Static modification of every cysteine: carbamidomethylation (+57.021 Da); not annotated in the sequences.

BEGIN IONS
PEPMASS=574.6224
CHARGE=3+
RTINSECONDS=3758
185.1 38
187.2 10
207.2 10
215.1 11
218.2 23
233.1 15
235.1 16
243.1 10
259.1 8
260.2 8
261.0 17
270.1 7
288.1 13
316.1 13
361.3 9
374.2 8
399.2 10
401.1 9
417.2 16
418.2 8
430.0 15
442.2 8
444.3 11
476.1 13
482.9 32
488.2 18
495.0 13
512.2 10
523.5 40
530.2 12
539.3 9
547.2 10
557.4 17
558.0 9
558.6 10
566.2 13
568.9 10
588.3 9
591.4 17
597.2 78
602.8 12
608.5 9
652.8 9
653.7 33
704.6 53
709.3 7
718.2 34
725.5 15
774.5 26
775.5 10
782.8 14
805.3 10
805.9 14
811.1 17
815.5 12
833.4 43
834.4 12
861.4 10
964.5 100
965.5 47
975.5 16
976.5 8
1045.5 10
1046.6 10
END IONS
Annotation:
218.2	y2
270.1	b3-H2O
288.1	b3
399.2	b4-H2O
417.2	b4
444.3	y8++
495.0	y9++
512.2	b5-H2O
523.5	y10++
530.2	b5
597.2	y11++
653.7	y12++
718.2	y13++
774.5	y7
775.5	y7 isotope
782.8	y14++
811.1	y15++
1045.5	y10
ID: TGEEIFGTIGMRPN(deam)AK
Certainty: 90%
Formula: C74H120N20O25S
Calculated mass: 1720.8454 Da
Error: -0.0 ppm
Intensity explained: 33%
Bond coverage: 10 of 15
From protein: Protein arginine N-methyltransferase 1 (Prmt1, Q9JIF0)
Observed mass: 1720.845 Da
Residues the ladder does not order: G10-N14, A15-K16

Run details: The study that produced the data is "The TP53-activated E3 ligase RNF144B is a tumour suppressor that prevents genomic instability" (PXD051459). Sample: Mus musculus. The sample: material: oncogene-expressing (E1A, HRas G12V) mouse embryonic fibroblasts; genotype: Rnf144b knockdown (shRNA); medium: DMEM with 10% FBS. Peptides were generated by digestion with trypsin. Instrument: Orbitrap Eclipse (fragmentation by HCD). Expect fragment mass errors of up to 0.5 m/z.